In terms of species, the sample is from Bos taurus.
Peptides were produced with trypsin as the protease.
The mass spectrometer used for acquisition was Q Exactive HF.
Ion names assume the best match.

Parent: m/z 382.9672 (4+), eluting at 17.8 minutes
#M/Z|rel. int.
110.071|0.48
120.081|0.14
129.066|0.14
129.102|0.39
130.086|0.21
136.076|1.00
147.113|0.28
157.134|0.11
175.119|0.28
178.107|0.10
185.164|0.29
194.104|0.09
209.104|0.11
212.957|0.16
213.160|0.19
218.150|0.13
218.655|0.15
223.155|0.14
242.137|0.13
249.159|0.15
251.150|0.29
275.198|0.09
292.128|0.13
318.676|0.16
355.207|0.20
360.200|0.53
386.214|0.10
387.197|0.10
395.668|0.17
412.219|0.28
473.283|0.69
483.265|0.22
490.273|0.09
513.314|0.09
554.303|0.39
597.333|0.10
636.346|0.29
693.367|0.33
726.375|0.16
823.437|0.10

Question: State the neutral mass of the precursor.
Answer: Neutral mass = 4 × (m/z − 1.00728) = 1527.840 Da.

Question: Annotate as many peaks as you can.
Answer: y1+ (147.113), y2+ (218.150), y3+ (355.207), y3++ (178.107), y5+ (597.333), y6+ (726.375), y7+ (823.437), y7++ (412.219), b2+ (251.150), y1-H2O+ (129.102), y1-NH3+ (130.086), a2+ (223.155), imm(H) (110.071)

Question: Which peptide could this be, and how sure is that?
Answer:
- LHKVVEPEEIHAK: 99%

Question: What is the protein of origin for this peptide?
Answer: Methanethiol oxidase (SELENBP1, Q2KJ32), residues 118 to 130.